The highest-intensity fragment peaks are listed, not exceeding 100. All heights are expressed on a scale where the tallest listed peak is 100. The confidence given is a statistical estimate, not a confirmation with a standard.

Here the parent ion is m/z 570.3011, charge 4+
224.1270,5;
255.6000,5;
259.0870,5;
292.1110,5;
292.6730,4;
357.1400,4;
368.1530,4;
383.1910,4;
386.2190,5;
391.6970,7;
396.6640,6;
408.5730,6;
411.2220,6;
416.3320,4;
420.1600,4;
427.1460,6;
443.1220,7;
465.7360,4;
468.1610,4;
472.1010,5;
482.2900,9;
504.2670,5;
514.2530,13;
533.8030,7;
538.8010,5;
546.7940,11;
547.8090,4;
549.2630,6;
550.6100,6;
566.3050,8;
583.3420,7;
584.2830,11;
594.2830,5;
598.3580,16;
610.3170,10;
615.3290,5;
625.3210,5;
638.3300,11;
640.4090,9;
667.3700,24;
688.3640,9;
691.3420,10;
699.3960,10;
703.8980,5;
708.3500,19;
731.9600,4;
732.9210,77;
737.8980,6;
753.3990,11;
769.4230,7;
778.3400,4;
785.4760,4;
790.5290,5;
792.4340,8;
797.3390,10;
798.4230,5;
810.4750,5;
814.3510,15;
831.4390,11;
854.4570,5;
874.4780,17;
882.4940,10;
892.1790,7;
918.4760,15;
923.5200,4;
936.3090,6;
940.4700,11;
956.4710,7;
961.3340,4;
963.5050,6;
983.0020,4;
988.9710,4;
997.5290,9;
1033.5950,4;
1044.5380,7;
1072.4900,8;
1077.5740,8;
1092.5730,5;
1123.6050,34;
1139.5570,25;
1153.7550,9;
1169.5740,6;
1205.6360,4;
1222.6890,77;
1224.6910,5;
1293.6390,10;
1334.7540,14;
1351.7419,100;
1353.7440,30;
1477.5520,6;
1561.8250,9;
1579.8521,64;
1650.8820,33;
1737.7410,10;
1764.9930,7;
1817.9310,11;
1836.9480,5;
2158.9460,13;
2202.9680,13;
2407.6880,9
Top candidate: ALEEANADLEVK[+27.9949]IRDWHLK
Probability correct: 85%
Alternative assignments: none of these 15%
Monoisotopic mass: 2277.1753 Da; Share of listed intensity explained: 42%; Backbone bonds with an ion: 10 of 18; Protein's organism: Homo sapiens; Observed mass: 2277.175 Da; Residues the ladder does not order: A1-E3, V11-I13, R14-D15, W16-K19
Interpreted peaks: 1351.7419 y10, 1222.6890 y9, 732.9210 y11++, 1579.8521 y12, 1650.8820 y13, 667.3700 y10-H2O++, 814.3510 b8, 918.4760 y15++, 514.2530 b5, 1817.9310 y15-H2O, 1293.6390 b12-H2O, 797.3390 b8-NH3, 1561.8250 y12-H2O, 566.3050 y4-NH3, 583.3420 y4, 854.4570 y6, 983.0020 y16++

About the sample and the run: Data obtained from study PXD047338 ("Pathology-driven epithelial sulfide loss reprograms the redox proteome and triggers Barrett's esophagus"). Sample from Homo sapiens. Conditions of this sample: material: esophageal biopsy. Protein digestion was performed with trypsin. MS instrument: timsTOF Pro 2.